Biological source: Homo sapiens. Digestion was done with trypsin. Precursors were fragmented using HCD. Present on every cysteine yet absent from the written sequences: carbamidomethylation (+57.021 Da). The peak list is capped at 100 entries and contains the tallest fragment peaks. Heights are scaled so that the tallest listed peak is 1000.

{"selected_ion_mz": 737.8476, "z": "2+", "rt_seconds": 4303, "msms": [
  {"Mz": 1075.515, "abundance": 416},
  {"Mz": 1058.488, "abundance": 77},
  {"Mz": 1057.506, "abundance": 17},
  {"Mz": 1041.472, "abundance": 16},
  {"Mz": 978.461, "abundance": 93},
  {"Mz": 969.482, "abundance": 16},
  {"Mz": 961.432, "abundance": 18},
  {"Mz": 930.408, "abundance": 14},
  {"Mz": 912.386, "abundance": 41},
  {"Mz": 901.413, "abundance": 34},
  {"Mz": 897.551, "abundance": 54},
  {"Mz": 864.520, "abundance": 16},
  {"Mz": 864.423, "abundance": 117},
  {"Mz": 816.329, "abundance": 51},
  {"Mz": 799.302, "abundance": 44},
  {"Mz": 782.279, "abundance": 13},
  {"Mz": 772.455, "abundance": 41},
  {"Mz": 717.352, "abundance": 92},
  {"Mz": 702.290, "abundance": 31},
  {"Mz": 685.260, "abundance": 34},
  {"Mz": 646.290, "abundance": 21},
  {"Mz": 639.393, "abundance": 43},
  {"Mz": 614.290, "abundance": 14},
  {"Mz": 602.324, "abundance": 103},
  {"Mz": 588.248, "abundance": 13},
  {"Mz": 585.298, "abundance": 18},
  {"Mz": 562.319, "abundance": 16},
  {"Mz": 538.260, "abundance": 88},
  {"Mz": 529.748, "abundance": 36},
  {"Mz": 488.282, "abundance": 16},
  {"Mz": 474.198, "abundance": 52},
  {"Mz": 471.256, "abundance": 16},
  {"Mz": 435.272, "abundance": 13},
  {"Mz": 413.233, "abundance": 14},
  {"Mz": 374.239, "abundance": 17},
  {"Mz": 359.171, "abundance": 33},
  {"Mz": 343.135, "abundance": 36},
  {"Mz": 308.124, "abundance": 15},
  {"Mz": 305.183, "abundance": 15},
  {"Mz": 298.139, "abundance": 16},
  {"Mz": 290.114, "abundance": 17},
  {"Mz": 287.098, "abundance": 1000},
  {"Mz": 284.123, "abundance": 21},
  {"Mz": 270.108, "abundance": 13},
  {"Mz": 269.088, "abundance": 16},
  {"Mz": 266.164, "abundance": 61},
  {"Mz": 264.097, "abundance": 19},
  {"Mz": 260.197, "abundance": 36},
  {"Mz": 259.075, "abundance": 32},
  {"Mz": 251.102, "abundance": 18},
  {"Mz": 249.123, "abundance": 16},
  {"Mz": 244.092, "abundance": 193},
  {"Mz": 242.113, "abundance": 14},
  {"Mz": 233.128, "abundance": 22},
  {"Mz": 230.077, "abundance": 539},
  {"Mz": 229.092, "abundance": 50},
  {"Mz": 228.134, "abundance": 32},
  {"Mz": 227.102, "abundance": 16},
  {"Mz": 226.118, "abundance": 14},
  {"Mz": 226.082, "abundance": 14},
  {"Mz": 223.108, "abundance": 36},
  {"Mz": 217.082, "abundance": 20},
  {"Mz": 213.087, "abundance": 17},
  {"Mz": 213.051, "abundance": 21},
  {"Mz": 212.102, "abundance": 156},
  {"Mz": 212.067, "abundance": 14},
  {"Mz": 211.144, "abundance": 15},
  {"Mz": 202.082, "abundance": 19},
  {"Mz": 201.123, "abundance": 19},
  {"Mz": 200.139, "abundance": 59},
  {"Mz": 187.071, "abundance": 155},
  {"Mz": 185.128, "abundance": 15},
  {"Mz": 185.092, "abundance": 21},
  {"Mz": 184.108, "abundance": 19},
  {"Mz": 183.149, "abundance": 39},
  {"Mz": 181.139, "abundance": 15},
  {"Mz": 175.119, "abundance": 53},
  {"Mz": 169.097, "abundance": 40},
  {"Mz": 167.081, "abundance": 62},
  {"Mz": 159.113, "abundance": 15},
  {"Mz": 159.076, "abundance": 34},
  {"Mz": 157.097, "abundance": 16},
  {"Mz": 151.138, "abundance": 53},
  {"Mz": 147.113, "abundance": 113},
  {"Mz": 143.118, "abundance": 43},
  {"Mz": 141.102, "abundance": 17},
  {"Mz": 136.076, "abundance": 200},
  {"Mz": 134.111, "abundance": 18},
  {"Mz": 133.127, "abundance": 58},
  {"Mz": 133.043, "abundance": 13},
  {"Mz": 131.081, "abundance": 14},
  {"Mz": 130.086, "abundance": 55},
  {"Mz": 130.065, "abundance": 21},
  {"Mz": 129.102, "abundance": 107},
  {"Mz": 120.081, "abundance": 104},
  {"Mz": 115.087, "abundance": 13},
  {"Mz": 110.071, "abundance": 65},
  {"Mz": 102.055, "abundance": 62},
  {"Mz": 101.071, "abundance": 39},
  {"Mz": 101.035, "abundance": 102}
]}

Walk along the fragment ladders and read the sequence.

Precursor m/z = 737.8476, charge = 2+, neutral mass = 1473.681 Da.

y series, C-terminal residue first, counted from water plus a proton (19.018):
y1 147.113: +128.095 = K
y2 260.197: +113.084 = L/I
y3 374.239: +114.042 = N
y4 488.282: +114.043 = N
y5 602.324: +114.042 = N
y6 717.352: +115.028 = D
y7 864.423: +147.071 = F
y8 978.461: +114.038 = N
y9 1075.515: +97.054 = P
Last y -> MH+ (whole peptide): 399.17 = an open gap

Reading from the N-terminal end, the b series starts at a proton (1.007):
b1 101.035: +100.028 = G with the terminal +43.01
b2 230.077: +129.042 = E
b3 287.098: +57.021 = G

The complement of y 1075.515 lies 113.08 from b 287.098: L/I

The matched peptide reads (carb)-GEGLPNFDNNNIK and has a calculated mass of 1473.685 Da. The mass differences alone cannot distinguish L from I.

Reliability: very high
What each peak is: 287.098 (b3); 230.077 (b2); 1075.515 (y9); 212.102 (int(PN)); 187.071 (int(EG)); 864.423 (y7); 147.113 (y1); 129.102 (y1-18); 120.081 (imm(F)); 602.324 (y5); 101.035 (b1); 978.461 (y8); 717.352 (y6); 538.260 (y9^2+); 1058.488 (y9-17); 102.055 (imm(E)); 200.139 (int(NI-28)); 130.086 (y1-17); 474.198 (int(PNFD)); 229.092 (int(NN)); 183.149 (int(LP-28)); 343.135 (int(NNN)); 260.197 (y2); 529.748 (y9-17^2+); 159.076 (int(EG-28)); 359.171 (int(PNF)); 228.134 (int(NI)); 184.108 (int(PN-28)); 202.082 (a2); 961.432 (y8-17); 585.298 (y5-17); 374.239 (y3); 1057.506 (y9-18); 269.088 (b3-18); 488.282 (y4); 471.256 (y4-17); 211.144 (int(LP)); 212.067 (b2-18)